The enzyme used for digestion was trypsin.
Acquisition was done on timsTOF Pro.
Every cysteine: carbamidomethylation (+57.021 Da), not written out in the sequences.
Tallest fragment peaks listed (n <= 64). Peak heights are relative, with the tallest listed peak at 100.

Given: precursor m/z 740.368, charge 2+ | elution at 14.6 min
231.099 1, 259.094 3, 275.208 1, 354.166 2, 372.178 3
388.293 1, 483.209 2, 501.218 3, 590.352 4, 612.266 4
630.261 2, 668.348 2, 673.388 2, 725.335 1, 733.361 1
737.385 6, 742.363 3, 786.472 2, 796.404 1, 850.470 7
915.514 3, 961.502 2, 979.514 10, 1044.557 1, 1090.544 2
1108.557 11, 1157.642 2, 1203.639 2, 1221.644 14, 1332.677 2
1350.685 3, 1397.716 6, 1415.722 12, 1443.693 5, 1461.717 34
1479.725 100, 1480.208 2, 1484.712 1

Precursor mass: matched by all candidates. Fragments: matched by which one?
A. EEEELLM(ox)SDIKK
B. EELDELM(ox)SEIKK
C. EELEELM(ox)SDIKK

Which one? C, EELEELM(ox)SDIKK.

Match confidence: 0.99
Ions assigned:
a2: 231.099
b2: 259.094
y2: 275.208
b3-H2O: 354.166
b3: 372.178
y3: 388.293
b4-H2O: 483.209
b4: 501.218
y5: 590.352
b5: 630.261
y6-CH4SO: 673.388
b6-H2O: 725.335
y6: 737.385
y7-CH4SO: 786.472
y7: 850.470
y8-CH4SO: 915.514
y8-H2O: 961.502
y8: 979.514
y9-CH4SO: 1044.557
y9-H2O: 1090.544
y9: 1108.557
y10-CH4SO: 1157.642
y10-H2O: 1203.639
y10: 1221.644
y11-H2O: 1332.677
y11: 1350.685
p: 1479.725